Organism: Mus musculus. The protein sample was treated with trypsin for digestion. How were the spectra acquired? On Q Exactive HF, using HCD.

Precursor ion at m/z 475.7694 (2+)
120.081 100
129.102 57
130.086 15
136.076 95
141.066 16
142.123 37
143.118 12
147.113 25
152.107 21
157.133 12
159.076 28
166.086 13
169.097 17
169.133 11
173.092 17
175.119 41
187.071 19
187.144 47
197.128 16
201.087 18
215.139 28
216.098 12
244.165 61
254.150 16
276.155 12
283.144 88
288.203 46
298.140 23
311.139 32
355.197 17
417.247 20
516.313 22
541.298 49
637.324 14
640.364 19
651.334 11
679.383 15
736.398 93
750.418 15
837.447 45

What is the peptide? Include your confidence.
LTGYVELR (secure, 98%)

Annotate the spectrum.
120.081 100 unknown
129.102 57 unknown
130.086 15 unknown
136.076 95 immonium Y
141.066 16 internal TG-H2O
142.123 37 unknown
143.118 12 unknown
147.113 25 unknown
152.107 21 unknown
157.133 12 unknown
159.076 28 internal TG
166.086 13 unknown
169.097 17 unknown
169.133 11 unknown
173.092 17 unknown
175.119 41 y1
187.071 19 unknown
187.144 47 a2
197.128 16 b2-H2O
201.087 18 unknown
215.139 28 b2
216.098 12 unknown
244.165 61 a3
254.150 16 b3-H2O
276.155 12 unknown
283.144 88 unknown
288.203 46 y2
298.140 23 unknown
311.139 32 unknown
355.197 17 unknown
417.247 20 y3
516.313 22 y4
541.298 49 unknown
637.324 14 unknown
640.364 19 unknown
651.334 11 unknown
679.383 15 y5
736.398 93 y6
750.418 15 unknown
837.447 45 y7

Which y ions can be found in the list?
y1, y2, y3, y4, y5, y6 and y7.